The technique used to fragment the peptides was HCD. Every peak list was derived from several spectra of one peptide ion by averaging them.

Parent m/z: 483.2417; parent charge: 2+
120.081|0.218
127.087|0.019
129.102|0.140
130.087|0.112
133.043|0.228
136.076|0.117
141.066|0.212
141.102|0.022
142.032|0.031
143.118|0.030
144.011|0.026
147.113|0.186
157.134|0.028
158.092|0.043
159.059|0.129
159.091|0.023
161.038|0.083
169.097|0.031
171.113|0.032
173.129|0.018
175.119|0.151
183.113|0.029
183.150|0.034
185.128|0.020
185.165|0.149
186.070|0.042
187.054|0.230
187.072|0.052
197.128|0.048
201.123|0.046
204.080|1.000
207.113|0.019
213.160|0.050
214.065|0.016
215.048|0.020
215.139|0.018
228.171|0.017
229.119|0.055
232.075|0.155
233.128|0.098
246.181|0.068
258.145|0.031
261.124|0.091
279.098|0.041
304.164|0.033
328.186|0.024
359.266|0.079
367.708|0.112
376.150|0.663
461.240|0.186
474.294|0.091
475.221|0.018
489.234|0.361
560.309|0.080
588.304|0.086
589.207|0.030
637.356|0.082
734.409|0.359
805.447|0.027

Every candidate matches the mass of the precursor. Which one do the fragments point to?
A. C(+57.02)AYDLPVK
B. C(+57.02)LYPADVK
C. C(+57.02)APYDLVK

Chosen: C (C(+57.02)APYDLVK). Matched b and y fragment ions: 6 for A, 3 for B and 9 for C.

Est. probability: 99%
Peak identities: y1+ at 147.113, y2+ at 246.181, y3+ at 359.266, y4+ at 474.294, y5+ at 637.356, y6+ at 734.409, y6++ at 367.708, y7+ at 805.447, b2+ at 232.075, y1-H2O+ at 129.102, y1-NH3+ at 130.087, y2-H2O+ at 228.171, b2-H2O+ at 214.065, b5-H2O+ at 589.207, a1+ at 133.043, a2+ at 204.080, internal AP-CO at 141.102, internal AP at 169.097, internal LV-CO at 185.165, internal DL-CO at 201.123, internal LV at 213.160, internal DL at 229.119, internal PY-CO at 233.128, internal PY at 261.124, internal YD at 279.098, internal DLV at 328.186, internal PYD at 376.150, internal PYDL at 489.234, internal PYDLV at 588.304, immonium Y at 136.076